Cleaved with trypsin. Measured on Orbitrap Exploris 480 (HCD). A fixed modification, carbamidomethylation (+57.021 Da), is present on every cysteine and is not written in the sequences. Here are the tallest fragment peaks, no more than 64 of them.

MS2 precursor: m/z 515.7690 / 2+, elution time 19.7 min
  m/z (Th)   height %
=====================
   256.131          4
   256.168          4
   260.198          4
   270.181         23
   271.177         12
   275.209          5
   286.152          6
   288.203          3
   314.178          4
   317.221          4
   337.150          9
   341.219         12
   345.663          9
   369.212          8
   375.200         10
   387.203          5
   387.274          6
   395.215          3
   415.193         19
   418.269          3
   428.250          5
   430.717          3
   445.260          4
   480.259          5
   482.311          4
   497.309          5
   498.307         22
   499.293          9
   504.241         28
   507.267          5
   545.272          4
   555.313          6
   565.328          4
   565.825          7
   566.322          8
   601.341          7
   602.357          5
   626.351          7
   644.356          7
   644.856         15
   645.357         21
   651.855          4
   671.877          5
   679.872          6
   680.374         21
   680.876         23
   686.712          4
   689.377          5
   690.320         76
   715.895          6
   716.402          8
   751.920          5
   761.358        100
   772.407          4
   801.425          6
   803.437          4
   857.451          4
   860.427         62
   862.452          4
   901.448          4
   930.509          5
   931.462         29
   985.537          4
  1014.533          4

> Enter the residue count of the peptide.
The peptide is 9 residues long.

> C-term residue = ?
Arginine, written R.

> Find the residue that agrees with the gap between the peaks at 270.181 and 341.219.
The separation is 71.038, consistent with alanine (A) at residue mass 71.037.

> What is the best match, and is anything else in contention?
VAVAWEEAR (0.99)

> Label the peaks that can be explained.
375.200 is y3, 504.241 is y4, 690.320 is y5, 345.663 is y5^2, 761.358 is y6, 860.427 is y7, 430.717 is y7^2, 931.462 is y8, 270.181 is b3, 341.219 is b4, 337.150 is y5-NH3^2

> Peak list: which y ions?
y3, y4, y5, y6, y7 and y8.

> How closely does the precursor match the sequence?
The calculated m/z equals 515.7694; accordingly, the error equals -0.9 ppm.

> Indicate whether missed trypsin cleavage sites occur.
No, none.